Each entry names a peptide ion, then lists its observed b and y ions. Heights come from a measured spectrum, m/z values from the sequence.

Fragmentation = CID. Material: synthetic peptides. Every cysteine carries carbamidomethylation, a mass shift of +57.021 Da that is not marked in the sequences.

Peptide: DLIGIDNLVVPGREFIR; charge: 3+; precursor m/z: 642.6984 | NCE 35
229.118	13	b2
288.203	1	y2
342.202	13	b3
360.711	1	y5++
389.222	1	y6++
399.224	6	b4
435.271	1	y3
437.748	22	y7++
512.308	8	b5
536.817	3	y9++
564.314	1	y4
593.359	1	y10++
627.335	1	b6
650.380	4	y11++
681.891	1	b13++
707.894	31	y12++
720.415	1	y5
741.378	1	b7
746.412	1	b14++
764.436	9	y13++
777.437	1	y6
792.946	100	y14++
849.489	70	y15++
854.462	2	b8
874.489	1	y7
876.488	1	b16++
953.530	4	b9
973.558	1	y8
1052.599	3	b10
1072.626	1	y9
1149.651	1	b11
1185.710	1	y10
1206.673	1	b12
1299.753	1	y11
1414.780	1	y12

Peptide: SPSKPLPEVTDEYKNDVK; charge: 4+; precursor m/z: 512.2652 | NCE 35
147.113	2	y1
181.108	1	y3++
185.092	14	b2
200.613	1	b4++
246.181	89	y2
256.141	1	y6+++
272.124	2	b3
299.156	1	y7+++
302.177	1	y5++
337.498	1	y8+++
361.208	1	y3
371.180	1	y9+++
400.219	9	b4
404.203	2	y10+++
418.729	25	b8++
447.217	1	y11+++
448.230	14	y7++
475.251	5	y4
497.272	4	b5
517.263	1	y13+++
524.603	4	b14+++
549.614	5	y14+++
556.267	20	y9++
562.618	2	b15+++
576.301	19	b11++
592.312	23	y15+++
603.346	3	y5
605.801	33	y10++
610.356	49	b6
621.323	1	y16+++
633.983	3	b17+++
640.822	19	b12++
653.674	2	y17+++
670.322	51	y11++
707.409	1	b7
718.849	100	y12++
722.354	6	b13++
766.409	10	y6
775.391	2	y13++
786.401	12	b14++
823.917	64	y14++
836.451	12	b8
843.423	4	b15++
887.965	1	y15++
895.452	1	y7
900.936	10	b16++
931.481	1	y16++
935.520	7	b9
950.470	1	b17++
980.007	1	y17++
1010.479	1	y8
1036.567	1	b10
1111.527	1	y9
1151.594	1	b11
1210.595	1	y10
1280.637	1	b12
1339.638	1	y11
1436.690	1	y12
1443.700	1	b13

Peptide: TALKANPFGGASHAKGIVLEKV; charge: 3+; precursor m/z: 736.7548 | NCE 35
243.158	1	b5++
246.181	8	y2
286.176	2	b3
348.706	1	b7++
375.224	4	y3
379.245	1	y7++
414.271	5	b4
422.240	1	b8++
443.292	1	y8++
485.308	7	b5
488.308	9	y4
547.340	7	y10++
558.296	4	b12++
587.376	6	y5
590.856	5	y11++
599.351	12	b6
626.825	12	b13++
662.344	9	b14++
683.396	9	y14++
696.404	8	b7
726.391	5	b15++
754.902	3	b16++
757.482	16	y7
805.457	48	y16++
811.444	16	b17++
860.978	18	b18++
862.478	23	y17++
885.577	10	y8
897.997	73	y18++
900.494	3	b9
917.520	35	b19++
956.614	5	y9
957.515	6	b10
962.044	27	y19++
982.042	100	b20++
1018.586	11	y20++
1028.552	4	b11
1046.089	3	b21++
1093.673	4	y10
1115.584	3	b12
1180.705	2	y11
1252.643	4	b13
1308.763	2	y13
1323.680	1	b14
1365.785	4	y14
1451.775	1	b15

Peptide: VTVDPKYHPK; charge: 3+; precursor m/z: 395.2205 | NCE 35
147.113	1	y1
191.116	1	y3++
201.123	5	b2
244.166	1	y2
272.648	1	y4++
300.192	1	b3
336.695	1	y5++
381.224	1	y3
385.221	100	y6++
415.219	25	b4
442.735	1	y7++
470.748	1	b8++
492.269	8	y8++
512.271	1	b5
519.274	1	b9++
542.793	5	y9++
544.288	1	y4
640.366	1	b6
672.383	1	y5
769.436	1	y6
803.430	1	b7
884.462	1	y7
940.489	1	b8

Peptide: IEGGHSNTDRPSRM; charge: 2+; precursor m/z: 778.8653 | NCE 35
490.244	12	y4
494.236	1	b5
581.268	3	b6
600.781	5	y10++
629.291	4	y11++
646.345	57	y5
657.802	100	y12++
704.340	24	b13++
761.372	57	y6
796.358	5	b8
862.420	2	y7
911.385	51	b9
1063.495	2	y9
1067.486	16	b10
1164.539	2	b11
1257.575	2	y11

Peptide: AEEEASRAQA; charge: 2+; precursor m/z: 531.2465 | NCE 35
201.087	24	b2
218.114	5	y2
289.151	14	y3
302.164	2	y6++
330.130	6	b3
422.693	11	b8++
431.207	22	y8++
445.252	6	y4
459.172	18	b4
486.723	100	b9++
495.728	27	y9++
603.321	13	y6
617.241	5	b6
732.363	8	y7
773.342	25	b7
844.380	13	b8
861.406	8	y8
972.438	2	b9

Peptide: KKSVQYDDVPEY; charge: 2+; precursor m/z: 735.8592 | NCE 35
257.197	1	b2
311.124	1	y2
344.229	1	b3
408.177	48	y3
425.227	1	b7++
443.298	1	b4
507.245	13	y4
532.275	1	b9++
571.356	4	b5
580.801	4	b10++
622.272	1	y5
645.322	32	b11++
671.812	1	y11++
849.446	7	b7
900.362	2	y7
964.473	19	b8
1028.421	2	y8
1063.542	100	b9
1127.489	1	y9
1160.595	1	b10
1214.521	1	y10
1289.637	1	b11
1342.616	1	y11

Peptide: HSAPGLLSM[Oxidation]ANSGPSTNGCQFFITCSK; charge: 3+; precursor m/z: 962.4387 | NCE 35
296.135	5	b3
378.191	1	y6++
382.208	1	b8++
393.188	1	b4
394.175	19	y3
450.210	3	b5
491.245	2	b10++
495.223	100	y4
548.266	1	b11++
563.294	13	b6
591.782	12	b12++
595.770	3	y9++
608.307	49	y5
620.293	5	b13++
624.281	4	y10++
668.819	3	b14++
676.378	36	b7
681.302	8	y11++
712.335	11	b15++
731.826	18	y12++
755.376	62	y6
762.859	12	b16++
763.410	14	b8
819.881	29	b17++
848.391	21	b18++
852.379	57	y15++
895.895	50	y16++
902.444	38	y7
910.445	19	b9
928.407	24	b19++
952.917	13	y17++
981.482	16	b10
988.435	9	y18++
1030.503	19	y8
1095.525	30	b11
1162.011	10	y21++
1182.557	36	b12
1190.533	11	y9
1218.553	17	y22++
1239.579	35	b13
1247.064	38	y23++
1247.555	61	y10
1326.586	14	b25++
1331.109	13	y25++
1336.631	1	b14
1361.598	35	y11
1370.102	7	b26++
1374.625	1	y26++
1423.663	6	b15
1462.645	9	y12
1524.711	4	b16
1549.677	3	y13
1638.754	3	b17
1646.730	6	y14
1695.776	1	b18
1703.752	3	y15
1790.784	1	y16
1904.827	1	y17
1983.865	1	b20